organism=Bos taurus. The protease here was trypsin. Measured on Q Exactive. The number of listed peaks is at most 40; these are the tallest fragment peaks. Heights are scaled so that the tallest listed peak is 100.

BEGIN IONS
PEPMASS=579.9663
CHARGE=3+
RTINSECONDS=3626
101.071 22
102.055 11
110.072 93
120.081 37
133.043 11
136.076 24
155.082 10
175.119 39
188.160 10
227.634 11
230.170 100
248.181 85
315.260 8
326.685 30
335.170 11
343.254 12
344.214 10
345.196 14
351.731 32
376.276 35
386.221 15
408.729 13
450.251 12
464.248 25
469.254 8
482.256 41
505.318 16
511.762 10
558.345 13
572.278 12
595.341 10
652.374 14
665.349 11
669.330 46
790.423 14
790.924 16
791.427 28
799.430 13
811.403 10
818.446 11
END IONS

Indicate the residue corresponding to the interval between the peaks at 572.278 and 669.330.
For a gap of 97.052, the match is proline (P), with residue mass 97.053.

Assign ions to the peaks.
175.119 (y(1)) | 572.278 (y(5)) | 669.330 (y(6)) | 335.170 (y(6)++) | 811.403 (y(8)) | 345.196 (b(1)) | 482.256 (b(2)) | 595.341 (b(3)) | 326.685 (b(4)++) | 799.430 (b(5)) | 464.248 (b(6)++) | 155.082 (int. PG) | 101.071 (Imm-Q) | 110.072 (Imm-H) | 120.081 (Imm-F) | 230.170 (whole tag)

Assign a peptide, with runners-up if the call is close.
[TMT6plex]-DHLGFQAAPGPQDR - firm

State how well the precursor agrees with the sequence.
We calculate m/z 579.9672, so the error is -1.5 ppm.

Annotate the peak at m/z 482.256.
The ion at m/z 482.256 is b(2), corresponding to the first 2 residues (DH), charge 1+.

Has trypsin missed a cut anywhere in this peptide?
Missed sites: 0.

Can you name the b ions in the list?
b1, b2, b3, b4, b5 and b6.